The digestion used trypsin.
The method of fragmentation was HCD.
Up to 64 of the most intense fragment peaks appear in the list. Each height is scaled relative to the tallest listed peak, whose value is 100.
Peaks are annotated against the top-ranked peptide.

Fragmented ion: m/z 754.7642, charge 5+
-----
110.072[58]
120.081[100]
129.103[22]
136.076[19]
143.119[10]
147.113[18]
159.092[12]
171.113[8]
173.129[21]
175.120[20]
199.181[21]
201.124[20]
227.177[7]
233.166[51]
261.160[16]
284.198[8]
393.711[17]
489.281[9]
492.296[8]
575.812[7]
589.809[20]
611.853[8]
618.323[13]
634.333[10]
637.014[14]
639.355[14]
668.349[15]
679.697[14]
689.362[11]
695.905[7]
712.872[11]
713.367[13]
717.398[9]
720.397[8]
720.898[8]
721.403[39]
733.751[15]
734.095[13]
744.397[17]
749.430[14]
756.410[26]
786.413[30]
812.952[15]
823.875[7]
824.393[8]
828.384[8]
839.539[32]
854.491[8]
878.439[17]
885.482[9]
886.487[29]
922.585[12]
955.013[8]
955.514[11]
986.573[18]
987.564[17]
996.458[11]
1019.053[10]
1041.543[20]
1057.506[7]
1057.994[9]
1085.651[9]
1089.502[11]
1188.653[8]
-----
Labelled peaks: 110.072 imm. H, 120.081 imm. F, 136.076 imm. Y, 159.092 imm. W, 175.120 y1, 233.166 a2, 261.160 b2, 393.711 y7^2, 489.281 y4, 618.323 y5, 689.362 y6, 786.413 y7, 996.458 y17^2, 1057.506 y18-64^2, 1089.502 y18^2
Putative peptide: FLSIVYDHVINPGHWTEDM(ox)RDEALEPAELNSR
Confidence: fairly confident, 90%
Share of listed intensity explained: 36%; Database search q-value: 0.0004; Residues the ladder does not order: F1-L2, S3-H14, T16-E25, L29-S31